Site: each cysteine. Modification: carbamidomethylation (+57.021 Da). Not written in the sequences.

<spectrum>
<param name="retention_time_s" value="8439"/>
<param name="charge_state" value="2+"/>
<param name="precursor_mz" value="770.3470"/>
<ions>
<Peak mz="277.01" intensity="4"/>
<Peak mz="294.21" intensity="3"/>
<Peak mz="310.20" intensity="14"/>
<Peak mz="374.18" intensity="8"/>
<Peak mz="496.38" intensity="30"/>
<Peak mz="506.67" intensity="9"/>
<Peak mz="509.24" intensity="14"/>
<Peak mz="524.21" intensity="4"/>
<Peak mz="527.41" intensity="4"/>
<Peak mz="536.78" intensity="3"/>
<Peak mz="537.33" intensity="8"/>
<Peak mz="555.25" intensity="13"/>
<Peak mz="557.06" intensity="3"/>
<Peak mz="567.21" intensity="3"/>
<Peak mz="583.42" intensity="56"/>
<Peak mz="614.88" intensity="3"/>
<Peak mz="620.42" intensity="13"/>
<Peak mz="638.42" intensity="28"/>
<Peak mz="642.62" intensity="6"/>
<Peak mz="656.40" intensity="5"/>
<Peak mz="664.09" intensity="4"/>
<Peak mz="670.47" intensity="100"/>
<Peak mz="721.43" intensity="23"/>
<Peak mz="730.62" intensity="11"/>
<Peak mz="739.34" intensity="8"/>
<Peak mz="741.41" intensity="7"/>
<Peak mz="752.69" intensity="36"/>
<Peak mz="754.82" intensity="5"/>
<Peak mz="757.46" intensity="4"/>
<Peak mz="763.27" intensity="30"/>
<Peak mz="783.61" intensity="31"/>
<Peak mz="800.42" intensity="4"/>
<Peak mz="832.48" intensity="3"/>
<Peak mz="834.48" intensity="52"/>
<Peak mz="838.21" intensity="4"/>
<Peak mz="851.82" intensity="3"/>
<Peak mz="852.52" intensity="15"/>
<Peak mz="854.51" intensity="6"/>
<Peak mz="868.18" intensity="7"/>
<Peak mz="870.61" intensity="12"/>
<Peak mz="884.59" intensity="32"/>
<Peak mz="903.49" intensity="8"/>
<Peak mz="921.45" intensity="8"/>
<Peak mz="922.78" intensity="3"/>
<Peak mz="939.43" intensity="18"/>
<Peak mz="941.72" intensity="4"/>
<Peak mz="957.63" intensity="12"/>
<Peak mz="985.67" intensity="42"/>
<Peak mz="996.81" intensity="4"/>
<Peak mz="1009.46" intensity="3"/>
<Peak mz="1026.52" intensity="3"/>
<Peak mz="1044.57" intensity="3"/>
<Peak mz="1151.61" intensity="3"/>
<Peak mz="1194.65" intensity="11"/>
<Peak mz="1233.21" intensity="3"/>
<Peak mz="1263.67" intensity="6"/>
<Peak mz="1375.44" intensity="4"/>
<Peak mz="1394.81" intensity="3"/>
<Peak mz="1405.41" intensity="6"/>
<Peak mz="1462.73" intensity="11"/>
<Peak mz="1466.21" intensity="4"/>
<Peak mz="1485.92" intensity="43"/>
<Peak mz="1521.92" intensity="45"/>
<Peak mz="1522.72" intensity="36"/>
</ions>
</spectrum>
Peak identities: y2 = 310.20; b3-H2O = 374.18; y3 = 496.38; a4 = 527.41; b4-H2O = 537.33; b4 = 555.25; y4 = 583.42; b5-H2O = 638.42; b5 = 656.40; y5 = 670.47; b6-H2O = 739.34; b6 = 757.46; y6 = 783.61; b7-H2O = 852.52; b7 = 870.61; y7 = 884.59; b8-H2O = 939.43; b8 = 957.63; y8 = 985.67; b9-H2O = 1026.52; b9 = 1044.57; y10 = 1263.67
Possible sequences:
  EFDYTTLSSWYK, 99%
PTMs: none | Monoisotopic mass: 1538.6929 Da | Precursor error: -8.7 ppm | Share of listed intensity explained: 50% | Bond coverage: 8 of 11 | Protein: Terpenoid cyclase domain-containing protein (dnl_46020, A0A975GID3) | Taxon: Desulfonema limicola | Measured neutral mass: 1538.679 Da | Order not shown by the fragments: E1-F2, D3-Y4, Y11-K12

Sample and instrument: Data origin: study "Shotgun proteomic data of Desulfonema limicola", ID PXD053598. Sample origin: Desulfonema limicola str. Jadebusen. Experimental condition: strain: Jadebusen; material: cells; extract: whole-cell urea/thiourea lysate, tryptic in-solution digest (shotgun). Protein cleavage by trypsin. MS used: Bruker Daltonics amaZon series. Expect fragment mass errors of up to 0.5 m/z.